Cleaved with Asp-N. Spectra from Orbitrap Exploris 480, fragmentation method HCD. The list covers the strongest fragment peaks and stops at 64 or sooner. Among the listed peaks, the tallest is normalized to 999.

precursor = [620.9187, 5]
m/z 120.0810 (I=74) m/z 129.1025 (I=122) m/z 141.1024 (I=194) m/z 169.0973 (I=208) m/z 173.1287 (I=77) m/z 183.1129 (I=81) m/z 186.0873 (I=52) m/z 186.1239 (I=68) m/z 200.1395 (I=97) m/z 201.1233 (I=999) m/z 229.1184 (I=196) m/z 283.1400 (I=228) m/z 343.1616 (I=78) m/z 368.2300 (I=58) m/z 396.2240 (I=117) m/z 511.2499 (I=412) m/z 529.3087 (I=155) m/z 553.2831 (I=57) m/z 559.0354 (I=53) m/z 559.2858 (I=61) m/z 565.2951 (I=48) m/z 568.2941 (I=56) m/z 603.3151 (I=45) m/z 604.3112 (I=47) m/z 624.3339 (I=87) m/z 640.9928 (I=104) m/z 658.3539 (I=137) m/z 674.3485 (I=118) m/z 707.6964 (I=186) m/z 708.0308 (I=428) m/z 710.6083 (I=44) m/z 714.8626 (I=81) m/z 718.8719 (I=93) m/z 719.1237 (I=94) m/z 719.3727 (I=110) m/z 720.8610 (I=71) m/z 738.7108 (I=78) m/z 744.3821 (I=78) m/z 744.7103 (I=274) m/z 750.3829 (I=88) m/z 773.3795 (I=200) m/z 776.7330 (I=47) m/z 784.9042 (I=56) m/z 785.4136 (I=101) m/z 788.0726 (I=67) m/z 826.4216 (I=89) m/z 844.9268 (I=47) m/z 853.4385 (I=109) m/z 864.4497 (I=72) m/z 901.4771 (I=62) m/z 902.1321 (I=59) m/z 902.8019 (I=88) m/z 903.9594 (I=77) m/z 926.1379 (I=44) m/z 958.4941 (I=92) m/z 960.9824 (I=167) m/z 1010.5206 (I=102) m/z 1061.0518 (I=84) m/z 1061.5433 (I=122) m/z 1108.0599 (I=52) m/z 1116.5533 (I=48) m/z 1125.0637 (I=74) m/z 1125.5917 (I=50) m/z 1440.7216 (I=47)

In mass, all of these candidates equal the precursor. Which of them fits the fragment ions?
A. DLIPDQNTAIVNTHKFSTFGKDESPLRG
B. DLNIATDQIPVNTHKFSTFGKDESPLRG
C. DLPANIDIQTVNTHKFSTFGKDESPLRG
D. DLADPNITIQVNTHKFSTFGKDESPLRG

Option C. Matched b and y ions by option: 17 for A, 18 for B, 26 for C and 18 for D.

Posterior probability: 99%
Explained peaks: F immonium (120.0810) | int. PA-CO (141.1024) | int. PA (169.0973) | int. AN (186.0873) | int. GK (186.1239) | a2 (201.1233) | b2 (229.1184) | int. PAN (283.1400) | int. NID (343.1616) | int. LPAN (396.2240) | b5 (511.2499) | y5 (529.3087) | y10++ (553.2831) | b16+++ (603.3151) | b6 (624.3339) | y17+++ (640.9928) | y6 (658.3539) | y19+++ (707.6964) | y19+++ isotope (708.0308) | y13++ (720.8610) | y20+++ (750.3829) | y7 (773.3795) | b21+++ (776.7330) | y14++ (784.9042) | y21+++ (788.0726) | y22+++ (826.4216) | y15-NH3++ (844.9268) | y15++ (853.4385) | y8 (901.4771) | y24+++ (902.1321) | y16++ (903.9594) | y9 (958.4941) | y17++ (960.9824) | y18++ (1010.5206) | y19++ (1061.0518) | y20-NH3++ (1116.5533) | y20++ (1125.0637) | y13 (1440.7216)